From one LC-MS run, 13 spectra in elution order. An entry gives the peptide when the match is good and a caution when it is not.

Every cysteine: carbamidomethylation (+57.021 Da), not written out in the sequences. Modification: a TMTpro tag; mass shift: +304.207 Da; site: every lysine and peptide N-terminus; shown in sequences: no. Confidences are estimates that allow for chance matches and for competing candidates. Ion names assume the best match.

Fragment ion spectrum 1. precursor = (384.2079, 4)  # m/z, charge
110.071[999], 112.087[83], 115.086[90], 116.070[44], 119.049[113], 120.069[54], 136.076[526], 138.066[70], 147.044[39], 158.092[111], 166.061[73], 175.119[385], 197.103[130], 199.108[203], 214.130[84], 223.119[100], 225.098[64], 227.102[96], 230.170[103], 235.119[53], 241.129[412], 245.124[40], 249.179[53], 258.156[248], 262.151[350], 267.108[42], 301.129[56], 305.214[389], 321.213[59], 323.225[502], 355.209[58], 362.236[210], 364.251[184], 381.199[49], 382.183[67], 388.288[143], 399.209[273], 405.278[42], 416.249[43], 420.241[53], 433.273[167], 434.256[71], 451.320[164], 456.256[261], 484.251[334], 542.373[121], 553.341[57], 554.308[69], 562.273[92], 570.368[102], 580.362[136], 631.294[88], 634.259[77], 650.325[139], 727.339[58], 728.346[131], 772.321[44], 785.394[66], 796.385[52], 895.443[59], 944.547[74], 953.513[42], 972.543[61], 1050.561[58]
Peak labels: 175.119 y1 | 262.151 y2 | 399.209 y3 | 562.273 y4 | 972.543 b6 | 158.092 y1-NH3 | 245.124 y2-NH3 | 381.199 y3-H2O | 382.183 y3-NH3 | 631.294 y5-H2O | 728.346 y6-H2O | 434.256 b5-H2O²⁺ | 944.547 a6 | 110.071 immonium H | 112.087 immonium R-NH3 | 136.076 immonium Y | 305.214 tag ion
Match: TRPEPSYHSR
Posterior probability: 90%
Elemental formula: C60[13C]7H105N19[15N]2O20
Error: +0.3 ppm
Order not fixed by the main ion series: T1-S6

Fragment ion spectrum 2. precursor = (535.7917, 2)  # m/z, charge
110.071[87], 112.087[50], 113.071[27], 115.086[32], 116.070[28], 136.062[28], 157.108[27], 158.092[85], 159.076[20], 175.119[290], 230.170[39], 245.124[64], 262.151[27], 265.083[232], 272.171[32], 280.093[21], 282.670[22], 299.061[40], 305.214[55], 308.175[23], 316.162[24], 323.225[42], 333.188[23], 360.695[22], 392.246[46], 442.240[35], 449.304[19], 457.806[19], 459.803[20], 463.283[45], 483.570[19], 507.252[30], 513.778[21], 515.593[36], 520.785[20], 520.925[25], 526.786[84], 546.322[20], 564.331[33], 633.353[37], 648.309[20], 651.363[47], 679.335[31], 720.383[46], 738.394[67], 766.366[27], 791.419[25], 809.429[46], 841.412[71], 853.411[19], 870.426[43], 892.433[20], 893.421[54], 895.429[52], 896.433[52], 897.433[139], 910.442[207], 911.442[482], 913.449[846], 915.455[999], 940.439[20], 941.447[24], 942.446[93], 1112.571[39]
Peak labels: 175.119 y1 | 262.151 y2 | 333.188 y3 | 507.252 y5 | 679.335 y7 | 392.246 b1 | 463.283 b2 | 564.331 b3 | 651.363 b4 | 738.394 b5 | 809.429 b6 | 157.108 y1-H2O | 158.092 y1-NH3 | 245.124 y2-NH3 | 316.162 y3-NH3 | 546.322 b3-H2O | 633.353 b4-H2O | 720.383 b5-H2O | 791.419 b6-H2O | 526.786 precursor-H2O²⁺ | 112.087 immonium R-NH3 | 305.214 tag ion
Match: SATSSASR
Posterior probability: 99%
Elemental formula: C36[13C]7H76N12[15N]2O17
Error: +0.0 ppm
Order not fixed by the main ion series: none

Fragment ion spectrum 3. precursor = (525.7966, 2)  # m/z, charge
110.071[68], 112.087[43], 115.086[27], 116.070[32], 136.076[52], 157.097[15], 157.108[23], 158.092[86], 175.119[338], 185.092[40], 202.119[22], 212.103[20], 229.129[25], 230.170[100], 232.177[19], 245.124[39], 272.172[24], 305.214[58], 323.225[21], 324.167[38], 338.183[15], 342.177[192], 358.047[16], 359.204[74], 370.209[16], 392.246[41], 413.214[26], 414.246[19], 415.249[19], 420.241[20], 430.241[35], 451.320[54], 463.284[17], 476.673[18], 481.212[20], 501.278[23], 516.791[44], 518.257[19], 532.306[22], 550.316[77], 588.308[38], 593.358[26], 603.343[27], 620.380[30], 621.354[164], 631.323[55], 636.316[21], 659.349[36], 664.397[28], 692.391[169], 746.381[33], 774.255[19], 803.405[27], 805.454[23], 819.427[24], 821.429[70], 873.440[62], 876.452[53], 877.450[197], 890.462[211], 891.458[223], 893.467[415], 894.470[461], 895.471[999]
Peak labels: 175.119 y1 | 359.204 y3 | 430.241 y4 | 501.278 y5 | 588.308 y6 | 659.349 y7 | 392.246 b1 | 463.284 b2 | 550.316 b3 | 621.354 b4 | 692.391 b5 | 157.108 y1-H2O | 158.092 y1-NH3 | 245.124 y2-NH3 | 342.177 y3-NH3 | 413.214 y4-NH3 | 532.306 b3-H2O | 603.343 b4-H2O | 593.358 a4 | 664.397 a5 | 516.791 precursor-H2O²⁺ | 112.087 immonium R-NH3 | 305.214 tag ion
Match: SASAAPSR
Posterior probability: 99%
Elemental formula: C37[13C]7H76N12[15N]2O15
Error: -0.3 ppm
Order not fixed by the main ion series: P6-S7

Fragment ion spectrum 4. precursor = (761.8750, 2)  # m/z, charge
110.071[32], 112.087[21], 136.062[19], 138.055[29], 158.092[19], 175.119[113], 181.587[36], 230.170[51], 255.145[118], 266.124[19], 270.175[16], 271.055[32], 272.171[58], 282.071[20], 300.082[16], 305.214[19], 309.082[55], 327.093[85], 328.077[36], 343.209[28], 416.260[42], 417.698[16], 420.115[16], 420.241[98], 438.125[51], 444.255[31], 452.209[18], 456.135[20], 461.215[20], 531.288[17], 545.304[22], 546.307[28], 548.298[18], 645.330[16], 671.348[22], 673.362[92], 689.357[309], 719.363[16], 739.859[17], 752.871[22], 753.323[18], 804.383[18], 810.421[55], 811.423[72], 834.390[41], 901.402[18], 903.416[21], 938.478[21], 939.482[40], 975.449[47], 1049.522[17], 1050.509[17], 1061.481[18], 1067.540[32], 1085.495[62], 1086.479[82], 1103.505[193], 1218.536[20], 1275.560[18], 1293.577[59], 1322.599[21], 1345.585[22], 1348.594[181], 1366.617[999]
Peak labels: 175.119 y1 | 272.171 y2 | 343.209 y3 | 444.255 y4 | 531.288 y5 | 689.357 y7 | 804.383 y8 | 975.449 y10 | 1103.505 y11 | 420.241 b1 | 548.298 b2 | 719.363 b4 | 834.390 b5 | 158.092 y1-NH3 | 255.145 y2-NH3 | 671.348 y7-H2O | 901.402 y9-NH3 | 1085.495 y11-H2O | 1086.479 y11-NH3 | 903.416 b6-H2O | 1061.481 b8-H2O | 752.871 precursor-H2O²⁺ | 112.087 immonium R-NH3 | 305.214 tag ion
Match: DQGNDSASTAPR
Posterior probability: 99%
Elemental formula: C54[13C]7H100N18[15N]2O25
Error: +0.7 ppm
Order not fixed by the main ion series: G3-N4, S6-A7

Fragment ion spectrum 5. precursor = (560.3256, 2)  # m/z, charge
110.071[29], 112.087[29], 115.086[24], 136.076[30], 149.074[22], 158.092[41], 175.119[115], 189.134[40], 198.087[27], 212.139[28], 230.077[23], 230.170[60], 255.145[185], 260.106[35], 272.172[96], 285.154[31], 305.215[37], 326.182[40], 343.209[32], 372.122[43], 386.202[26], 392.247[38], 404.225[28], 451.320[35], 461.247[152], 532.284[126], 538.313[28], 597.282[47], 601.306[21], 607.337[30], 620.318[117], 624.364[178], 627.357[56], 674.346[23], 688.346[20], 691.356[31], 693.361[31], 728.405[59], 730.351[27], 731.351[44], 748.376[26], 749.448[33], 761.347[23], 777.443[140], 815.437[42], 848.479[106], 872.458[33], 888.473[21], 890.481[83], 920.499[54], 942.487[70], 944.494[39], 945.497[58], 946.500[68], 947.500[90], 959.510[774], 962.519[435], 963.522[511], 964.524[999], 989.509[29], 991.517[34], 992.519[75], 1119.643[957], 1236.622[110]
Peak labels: 175.119 y1 | 272.172 y2 | 343.209 y3 | 607.337 b4 | 777.443 b6 | 848.479 b7 | 158.092 y1-NH3 | 255.145 y2-NH3 | 326.182 y3-NH3 | 749.448 a6 | 1119.643 precursor | 112.087 immonium R-NH3 | 305.215 tag ion
Match: ASSGLGAPR
Posterior probability: 70%
Close rivals: SASGLGAPR [20%]

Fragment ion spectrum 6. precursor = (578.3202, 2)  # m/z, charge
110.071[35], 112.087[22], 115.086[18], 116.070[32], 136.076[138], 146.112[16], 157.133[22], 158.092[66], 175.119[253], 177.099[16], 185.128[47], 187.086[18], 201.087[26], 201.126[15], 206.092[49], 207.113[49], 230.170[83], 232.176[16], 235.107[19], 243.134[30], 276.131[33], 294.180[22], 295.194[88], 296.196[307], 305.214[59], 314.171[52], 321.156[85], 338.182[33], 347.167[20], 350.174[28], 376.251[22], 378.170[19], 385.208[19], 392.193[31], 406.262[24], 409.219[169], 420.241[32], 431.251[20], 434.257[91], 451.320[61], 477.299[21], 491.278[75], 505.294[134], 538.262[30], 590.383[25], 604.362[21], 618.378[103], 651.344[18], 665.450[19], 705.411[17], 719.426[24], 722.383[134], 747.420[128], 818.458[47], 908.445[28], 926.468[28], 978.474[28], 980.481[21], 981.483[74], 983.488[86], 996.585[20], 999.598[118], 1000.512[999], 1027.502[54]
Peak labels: 175.119 y1 | 338.182 y2 | 409.219 y3 | 538.262 y4 | 651.344 y5 | 722.383 y6 | 434.257 b1 | 505.294 b2 | 618.378 b3 | 747.420 b4 | 818.458 b5 | 158.092 y1-NH3 | 321.156 y2-NH3 | 392.193 y3-NH3 | 406.262 a1 | 477.299 a2 | 590.383 a3 | 719.426 a4 | 314.171 internal-ALE | 385.208 internal-ALEA | 112.087 immonium R-NH3 | 136.076 immonium Y | 305.214 tag ion
Match: EALEAYR
Posterior probability: 99%
Elemental formula: C45[13C]7H83N11[15N]2O16
Error: +0.2 ppm
Order not fixed by the main ion series: none

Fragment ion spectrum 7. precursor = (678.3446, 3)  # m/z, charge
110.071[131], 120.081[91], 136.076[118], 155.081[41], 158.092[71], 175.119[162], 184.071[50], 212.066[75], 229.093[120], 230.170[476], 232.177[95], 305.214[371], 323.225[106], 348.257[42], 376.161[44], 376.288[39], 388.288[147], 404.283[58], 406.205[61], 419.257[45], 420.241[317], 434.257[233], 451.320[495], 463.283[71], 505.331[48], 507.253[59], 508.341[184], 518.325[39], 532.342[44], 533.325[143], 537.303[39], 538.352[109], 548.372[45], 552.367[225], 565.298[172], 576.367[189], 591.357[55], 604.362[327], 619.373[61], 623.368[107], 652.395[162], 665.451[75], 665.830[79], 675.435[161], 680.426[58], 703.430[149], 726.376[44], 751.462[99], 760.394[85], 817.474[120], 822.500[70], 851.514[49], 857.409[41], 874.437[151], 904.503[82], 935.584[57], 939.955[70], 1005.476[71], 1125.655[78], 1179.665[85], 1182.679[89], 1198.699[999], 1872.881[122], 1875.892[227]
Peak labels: 175.119 y1 | 406.205 y4 | 507.253 y5 | 760.394 y8 | 874.437 y9 | 1005.476 y10 | 665.830 b8²⁺ | 158.092 y1-NH3 | 857.409 y9-NH3 | 591.357 b2-NH3 | 120.081 immonium F | 136.076 immonium Y | 305.214 tag ion
Match: RFYEQMNGPVTSGSR
Posterior probability: 90%
Elemental formula: C81[13C]7H138N24[15N]2O27S
Error: -0.1 ppm
Order not fixed by the main ion series: R1-Q5, P9-V10, S12-S14
Likely co-fragmented peptide: DLAVNSK (2+), giving 451.320 y1 | 533.325 b2 | 538.352 y2 | 604.362 b3 | 652.395 y3 | 703.430 b4 | 751.462 y4 | 817.474 b5 | 822.500 y5 | 904.503 b6 | 935.584 y6

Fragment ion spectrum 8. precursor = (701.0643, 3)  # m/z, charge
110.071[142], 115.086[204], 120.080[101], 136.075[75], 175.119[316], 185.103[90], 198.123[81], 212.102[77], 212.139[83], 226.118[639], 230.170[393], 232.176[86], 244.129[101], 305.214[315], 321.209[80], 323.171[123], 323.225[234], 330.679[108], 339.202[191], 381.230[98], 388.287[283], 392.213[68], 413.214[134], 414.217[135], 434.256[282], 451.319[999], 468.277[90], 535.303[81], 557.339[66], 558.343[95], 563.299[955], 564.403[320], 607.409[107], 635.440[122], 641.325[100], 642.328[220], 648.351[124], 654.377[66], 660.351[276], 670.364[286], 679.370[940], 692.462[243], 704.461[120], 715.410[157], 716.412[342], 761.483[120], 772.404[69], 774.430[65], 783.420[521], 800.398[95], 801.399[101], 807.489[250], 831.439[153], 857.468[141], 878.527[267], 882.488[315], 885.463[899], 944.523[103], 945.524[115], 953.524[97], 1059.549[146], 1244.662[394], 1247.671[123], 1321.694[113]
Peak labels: 451.319 y1 | 607.409 y3 | 704.461 y4 | 761.483 y5 | 468.277 b1 | 654.377 b3 | 783.420 b4 | 882.488 b5 | 953.524 b6 | 136.075 immonium Y | 305.214 tag ion
Match: YSVEVAASTGAGPGVK
Posterior probability: 99%
Elemental formula: C81[13C]14H155N19[15N]4O29
Error: -0.1 ppm
Order not fixed by the main ion series: S2-V3, A7-A11, G14-V15

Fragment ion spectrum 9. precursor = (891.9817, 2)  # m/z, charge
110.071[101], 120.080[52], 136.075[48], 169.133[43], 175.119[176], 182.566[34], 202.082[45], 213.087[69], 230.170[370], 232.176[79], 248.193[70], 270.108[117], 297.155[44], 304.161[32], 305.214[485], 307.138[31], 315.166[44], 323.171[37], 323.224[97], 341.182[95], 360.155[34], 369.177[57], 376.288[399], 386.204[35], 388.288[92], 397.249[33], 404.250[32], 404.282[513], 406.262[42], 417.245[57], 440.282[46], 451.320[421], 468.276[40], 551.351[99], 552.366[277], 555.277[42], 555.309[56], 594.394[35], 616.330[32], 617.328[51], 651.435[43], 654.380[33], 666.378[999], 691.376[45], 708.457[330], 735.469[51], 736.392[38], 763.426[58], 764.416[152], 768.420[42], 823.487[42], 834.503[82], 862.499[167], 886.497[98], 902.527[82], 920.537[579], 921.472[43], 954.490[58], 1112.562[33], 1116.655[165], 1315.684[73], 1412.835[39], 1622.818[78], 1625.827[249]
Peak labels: 175.119 y1 | 304.161 y2 | 417.245 y3 | 617.328 y5 | 886.497 y8 | 1315.684 y12 | 468.276 b1 | 555.309 b2 | 654.380 b3 | 768.420 b4 | 954.490 b6 | 1112.562 y10-NH3 | 440.282 a1 | 136.075 immonium Y | 305.214 tag ion
Match: YSVNEGLVAEIER
Posterior probability: 90%
Elemental formula: C72[13C]7H128N18[15N]2O26
Error: +0.2 ppm
Order not fixed by the main ion series: L7-V8, A9-E10

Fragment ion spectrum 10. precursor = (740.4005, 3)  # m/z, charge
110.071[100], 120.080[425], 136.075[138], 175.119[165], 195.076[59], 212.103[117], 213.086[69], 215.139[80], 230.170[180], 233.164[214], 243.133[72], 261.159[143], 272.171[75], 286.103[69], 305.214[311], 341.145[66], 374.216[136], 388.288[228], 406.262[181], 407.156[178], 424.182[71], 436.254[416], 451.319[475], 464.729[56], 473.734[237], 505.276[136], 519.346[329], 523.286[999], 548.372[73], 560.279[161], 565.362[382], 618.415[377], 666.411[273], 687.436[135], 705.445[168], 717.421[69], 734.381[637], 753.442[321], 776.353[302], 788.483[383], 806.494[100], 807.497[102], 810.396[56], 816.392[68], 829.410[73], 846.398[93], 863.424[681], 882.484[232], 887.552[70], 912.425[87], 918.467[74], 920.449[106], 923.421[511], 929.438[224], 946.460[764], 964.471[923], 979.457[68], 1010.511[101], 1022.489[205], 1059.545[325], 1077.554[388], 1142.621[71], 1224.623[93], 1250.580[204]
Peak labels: 451.319 y1 | 565.362 y2 | 666.411 y3 | 753.442 y4 | 882.484 y5 | 436.254 b1 | 523.286 b2 | 734.381 b4 | 863.424 b5 | 964.471 b6 | 1077.554 b7 | 1224.623 b8 | 505.276 b2-H2O | 846.398 b5-NH3 | 946.460 b6-H2O | 1059.545 b7-H2O | 212.103 internal-PN | 215.139 internal-TL | 233.164 internal-LF-CO | 243.133 internal-LE | 261.159 internal-LF | 341.145 internal-PNE | 120.080 immonium F | 305.214 tag ion
Match: MSPNETLFLESTNK
Posterior probability: 99%
Elemental formula: C85[13C]14H161N19[15N]4O31S
Error: -0.2 ppm
Order not fixed by the main ion series: P3-N4

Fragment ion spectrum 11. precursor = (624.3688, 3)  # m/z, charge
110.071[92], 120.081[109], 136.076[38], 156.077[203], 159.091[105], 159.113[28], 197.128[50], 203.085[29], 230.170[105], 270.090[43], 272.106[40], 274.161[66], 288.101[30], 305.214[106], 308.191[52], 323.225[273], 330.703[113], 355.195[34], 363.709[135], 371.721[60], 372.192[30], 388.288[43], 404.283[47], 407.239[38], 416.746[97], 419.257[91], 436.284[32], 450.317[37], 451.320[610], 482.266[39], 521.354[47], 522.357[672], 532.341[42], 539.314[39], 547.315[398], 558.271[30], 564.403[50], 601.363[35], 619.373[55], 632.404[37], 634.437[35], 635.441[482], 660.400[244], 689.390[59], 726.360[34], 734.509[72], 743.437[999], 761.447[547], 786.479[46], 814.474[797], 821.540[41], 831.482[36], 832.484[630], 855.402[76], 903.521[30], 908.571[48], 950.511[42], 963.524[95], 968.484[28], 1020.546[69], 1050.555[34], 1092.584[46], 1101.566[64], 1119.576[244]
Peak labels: 451.320 y1 | 522.357 y2 | 635.441 y3 | 734.509 y4 | 821.540 y5 | 908.571 y6 | 419.257 b1 | 547.315 b2 | 660.400 b3 | 761.447 b4 | 832.484 b5 | 963.524 b6 | 1050.555 b7 | 743.437 b4-H2O | 814.474 b5-H2O | 1119.576 b8-H2O | 632.404 a3 | 203.085 internal-AM | 305.214 tag ion
Match: NQLTAMSSVLAK
Posterior probability: 99%
Elemental formula: C69[13C]14H145N17[15N]4O24S
Error: +0.1 ppm
Order not fixed by the main ion series: none

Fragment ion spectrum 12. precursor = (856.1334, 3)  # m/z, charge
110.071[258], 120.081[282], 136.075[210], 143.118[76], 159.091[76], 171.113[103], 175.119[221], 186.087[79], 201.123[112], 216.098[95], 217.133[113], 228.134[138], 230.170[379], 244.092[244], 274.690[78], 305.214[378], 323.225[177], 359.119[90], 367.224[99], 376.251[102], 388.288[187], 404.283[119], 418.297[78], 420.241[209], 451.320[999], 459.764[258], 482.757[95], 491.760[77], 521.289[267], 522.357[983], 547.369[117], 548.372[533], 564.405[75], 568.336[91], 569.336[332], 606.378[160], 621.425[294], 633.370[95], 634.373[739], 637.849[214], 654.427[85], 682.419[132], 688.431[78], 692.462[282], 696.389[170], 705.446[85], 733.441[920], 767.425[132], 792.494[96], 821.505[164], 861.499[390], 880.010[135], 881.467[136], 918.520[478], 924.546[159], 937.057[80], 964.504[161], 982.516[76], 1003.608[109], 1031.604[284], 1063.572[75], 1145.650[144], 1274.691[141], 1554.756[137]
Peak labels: 451.320 y1 | 522.357 y2 | 621.425 y3 | 692.462 y4 | 821.505 y5 | 420.241 b1 | 521.289 b2 | 634.373 b3 | 733.441 b4 | 861.499 b5 | 918.520 b6 | 1031.604 b7 | 1145.650 b8 | 1274.691 b9 | 637.849 y10-H2O²⁺ | 606.378 a3 | 705.446 a4 | 1003.608 a7 | 143.118 internal-GL-CO | 171.113 internal-GL | 186.087 internal-QG | 216.098 internal-NE-CO | 228.134 internal-VQ | 244.092 internal-NE | 359.119 internal-AGDD | 305.214 tag ion
Match: DTLVQGLNEAGDDLEAVAK
Posterior probability: 99%
Elemental formula: C98[13C]14H186N24[15N]4O39
Error: +0.0 ppm
Order not fixed by the main ion series: A10-L14

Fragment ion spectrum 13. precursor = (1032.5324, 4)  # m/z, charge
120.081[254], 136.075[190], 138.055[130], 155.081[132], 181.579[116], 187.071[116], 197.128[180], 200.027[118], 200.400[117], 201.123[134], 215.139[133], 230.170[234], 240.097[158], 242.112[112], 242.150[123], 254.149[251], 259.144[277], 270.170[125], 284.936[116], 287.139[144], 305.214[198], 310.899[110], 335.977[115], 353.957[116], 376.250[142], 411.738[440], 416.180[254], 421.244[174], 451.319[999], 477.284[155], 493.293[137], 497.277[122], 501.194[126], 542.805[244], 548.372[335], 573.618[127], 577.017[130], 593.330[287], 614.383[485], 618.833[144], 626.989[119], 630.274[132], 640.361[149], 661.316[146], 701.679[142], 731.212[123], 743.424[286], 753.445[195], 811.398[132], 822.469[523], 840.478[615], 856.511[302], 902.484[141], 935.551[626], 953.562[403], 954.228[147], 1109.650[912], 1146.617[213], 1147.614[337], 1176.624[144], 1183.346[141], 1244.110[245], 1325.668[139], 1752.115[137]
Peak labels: 451.319 y1 | 614.383 y2 | 743.424 y3 | 856.511 y4 | 1109.650 y7 | 493.293 b2 | 640.361 b3 | 753.445 b4 | 840.478 b5 | 953.562 b6 | 822.469 b5-H2O | 935.551 b6-H2O | 155.081 internal-PG | 197.128 internal-TL-H2O | 201.123 internal-LS | 215.139 internal-TL | 254.149 internal-PGV | 120.081 immonium F | 136.075 immonium Y | 305.214 tag ion
Match: STFLSLMTSTASEAASYEFTTLTCIPGVIEYK
Posterior probability: 90%
Elemental formula: C173[13C]14H294N36[15N]4O59S2
Error: -0.5 ppm
Order not fixed by the main ion series: S1-T2, M7-I25, P26-V28

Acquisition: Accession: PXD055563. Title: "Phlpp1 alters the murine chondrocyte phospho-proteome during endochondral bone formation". The sample originates from Mus musculus. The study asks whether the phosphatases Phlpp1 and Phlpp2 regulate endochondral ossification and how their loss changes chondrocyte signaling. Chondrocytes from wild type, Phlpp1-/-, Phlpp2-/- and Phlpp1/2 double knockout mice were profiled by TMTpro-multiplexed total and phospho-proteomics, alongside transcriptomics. Sample details: material: chondrocytes; extract: total protein (unenriched); fraction: 06. For digestion, trypsin was used. The instrument used was Orbitrap Fusion Lumos.